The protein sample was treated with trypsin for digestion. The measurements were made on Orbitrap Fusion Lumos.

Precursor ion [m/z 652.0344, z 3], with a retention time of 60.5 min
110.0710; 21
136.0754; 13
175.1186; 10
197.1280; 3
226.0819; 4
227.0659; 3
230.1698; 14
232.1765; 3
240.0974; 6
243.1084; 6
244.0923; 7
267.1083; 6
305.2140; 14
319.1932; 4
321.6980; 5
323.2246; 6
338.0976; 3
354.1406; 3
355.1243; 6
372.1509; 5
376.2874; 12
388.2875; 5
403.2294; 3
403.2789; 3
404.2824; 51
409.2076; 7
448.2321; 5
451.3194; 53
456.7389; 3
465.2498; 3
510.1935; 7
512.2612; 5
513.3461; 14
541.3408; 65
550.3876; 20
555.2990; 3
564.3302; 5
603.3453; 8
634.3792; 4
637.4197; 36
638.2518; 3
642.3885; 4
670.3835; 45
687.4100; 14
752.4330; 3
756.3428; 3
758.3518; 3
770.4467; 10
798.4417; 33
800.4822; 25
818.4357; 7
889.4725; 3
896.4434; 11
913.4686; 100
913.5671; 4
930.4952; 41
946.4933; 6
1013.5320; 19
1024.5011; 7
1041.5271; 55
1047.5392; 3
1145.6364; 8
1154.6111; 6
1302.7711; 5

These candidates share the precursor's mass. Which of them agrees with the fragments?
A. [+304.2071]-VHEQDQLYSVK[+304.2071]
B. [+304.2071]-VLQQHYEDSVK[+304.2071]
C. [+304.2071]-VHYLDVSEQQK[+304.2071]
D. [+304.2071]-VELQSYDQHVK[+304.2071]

A ([+304.2071]-VHEQDQLYSVK[+304.2071]). In terms of matched b and y ions, the counts are 12 for A, 5 for B, 3 for C and 3 for D.

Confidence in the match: near certain
Annotated peaks:
- immonium H, 110.0710
- immonium Y, 136.0754
- internal QD, 244.0923
- internal HE, 267.1083
- tag ion, 305.2140
- internal QDQ, 372.1509
- a1, 376.2874
- b1, 404.2824
- b5-H2O++, 448.2321
- y1, 451.3194
- internal HEQD, 510.1935
- b6-H2O++, 512.2612
- a2, 513.3461
- b2, 541.3408
- y2, 550.3876
- y3, 637.4197
- a3, 642.3885
- b3, 670.3835
- a4, 770.4467
- b4, 798.4417
- y4, 800.4822
- b5-NH3, 896.4434
- b5, 913.4686
- y5, 913.5671
- a6, 1013.5320
- b6-NH3, 1024.5011
- b6, 1041.5271
- b7, 1154.6111